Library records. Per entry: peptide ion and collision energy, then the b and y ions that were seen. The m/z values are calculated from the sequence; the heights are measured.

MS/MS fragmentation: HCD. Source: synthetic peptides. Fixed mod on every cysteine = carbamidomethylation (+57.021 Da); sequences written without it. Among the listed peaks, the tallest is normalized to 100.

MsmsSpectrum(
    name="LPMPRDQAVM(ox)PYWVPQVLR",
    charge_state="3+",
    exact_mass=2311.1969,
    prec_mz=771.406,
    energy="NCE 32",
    peaks={1157.647: (100.0, "y9"), 612.383: (93.0, "y5"), 897.531: (61.0, "y7"), 711.451: (34.0, "y6"), 1008.530: (32.0, "b9"), 1155.565: (27.0, "b10"), 909.461: (23.0, "b8"), 578.286: (16.0, "b10++"), 1060.594: (14.0, "y8"), 455.234: (12.0, "b8++"), 504.768: (12.0, "b9++"), 211.144: (9.0, "b2"), 306.695: (9.0, "y5++"), 175.119: (8.0, "y1"), 986.017: (7.0, "y16++"), 579.327: (4.0, "y9++"), 1051.537: (4.0, "y17++"), 387.271: (3.0, "y3"), 419.716: (3.0, "b7++"), 708.344: (3.0, "b12++"), 838.424: (3.0, "b7"), 288.203: (2.0, "y2"), 342.185: (2.0, "b3"), 515.330: (2.0, "y4"), 626.812: (2.0, "b11++"), 710.365: (2.0, "b6"), 801.384: (2.0, "b13++"), 1100.064: (2.0, "y18++"), 1304.682: (2.0, "y10"), 1415.681: (2.0, "b12"), 652.845: (1.0, "y10++"), 850.918: (1.0, "b14++"), 859.440: (1.0, "y14++")}
)

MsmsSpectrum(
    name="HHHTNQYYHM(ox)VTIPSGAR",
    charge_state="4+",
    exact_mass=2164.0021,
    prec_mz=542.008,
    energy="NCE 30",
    peaks={487.262: (100.0, "y5"), 244.135: (40.0, "y5++"), 455.856: (21.0, "b10+++"), 390.210: (19.0, "y4"), 275.125: (14.0, "b2"), 701.394: (12.0, "y7"), 783.339: (11.0, "b12++"), 522.562: (10.0, "b12+++"), 406.844: (9.0, "b9+++"), 488.879: (8.0, "b11+++"), 609.763: (8.0, "b9++"), 683.281: (8.0, "b10++"), 732.815: (8.0, "b11++"), 600.346: (7.0, "y6"), 303.178: (6.0, "y3"), 314.141: (5.0, "b5++"), 513.232: (5.0, "b4"), 541.234: (5.0, "b8++"), 800.462: (5.0, "y8"), 378.170: (4.0, "b6++"), 1081.460: (4.0, "b8"), 175.119: (3.0, "y1"), 412.184: (3.0, "b3"), 459.702: (3.0, "b7++"), 246.156: (1.0, "y2"), 257.119: (1.0, "b4++"), 839.881: (1.0, "b13++"), 947.498: (1.0, "y9")}
)

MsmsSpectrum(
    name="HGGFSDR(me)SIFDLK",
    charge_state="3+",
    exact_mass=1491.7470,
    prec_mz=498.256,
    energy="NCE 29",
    peaks={617.286: (100.0, "b11++"), 260.197: (40.0, "y2"), 147.113: (17.0, "y1"), 678.351: (16.0, "y12++"), 195.088: (9.0, "b2"), 486.238: (6.0, "b9++"), 673.828: (6.0, "b12++"), 559.773: (5.0, "b10++"), 649.841: (4.0, "y11++"), 446.766: (2.0, "y7++"), 601.237: (2.0, "b6"), 386.180: (1.0, "b7++"), 399.178: (1.0, "b4"), 1233.565: (1.0, "b11")}
)

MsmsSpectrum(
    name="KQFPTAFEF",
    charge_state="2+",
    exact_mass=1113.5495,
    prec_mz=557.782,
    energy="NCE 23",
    peaks={949.478: (100.0, "b8"), 820.435: (99.0, "b7"), 166.086: (84.0, "y1"), 673.367: (54.0, "b6"), 404.229: (36.0, "b3"), 711.335: (36.0, "y6"), 295.129: (26.0, "y2"), 475.243: (20.0, "b8++"), 442.197: (13.0, "y3"), 858.403: (12.0, "y7"), 410.721: (11.0, "b7++"), 602.330: (10.0, "b5"), 257.161: (4.0, "b2"), 513.234: (3.0, "y4"), 337.187: (2.0, "b6++"), 501.282: (2.0, "b4"), 614.282: (2.0, "y5")}
)

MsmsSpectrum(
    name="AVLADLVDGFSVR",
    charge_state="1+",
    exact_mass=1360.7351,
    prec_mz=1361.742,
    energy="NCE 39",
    peaks={565.309: (100.0, "y5"), 175.119: (28.0, "y1"), 892.489: (24.0, "y8"), 470.261: (18.0, "b5"), 284.197: (16.0, "b3"), 171.113: (12.0, "b2"), 274.187: (6.0, "y2"), 583.345: (6.0, "b6"), 355.234: (5.0, "b4"), 361.219: (5.0, "y3"), 680.336: (3.0, "y6"), 779.405: (3.0, "y7"), 508.288: (2.0, "y4"), 682.413: (1.0, "b7"), 1007.516: (1.0, "y9")}
)

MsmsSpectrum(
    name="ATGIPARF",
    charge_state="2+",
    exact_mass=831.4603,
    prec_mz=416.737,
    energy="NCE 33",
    peaks={490.277: (100.0, "y4"), 660.383: (41.0, "y6"), 173.092: (9.0, "b2"), 245.642: (8.0, "y4++"), 166.086: (6.0, "y1"), 393.224: (4.0, "y3"), 603.361: (3.0, "y5"), 761.430: (3.0, "y7"), 230.114: (2.0, "b3"), 322.187: (1.0, "y2")}
)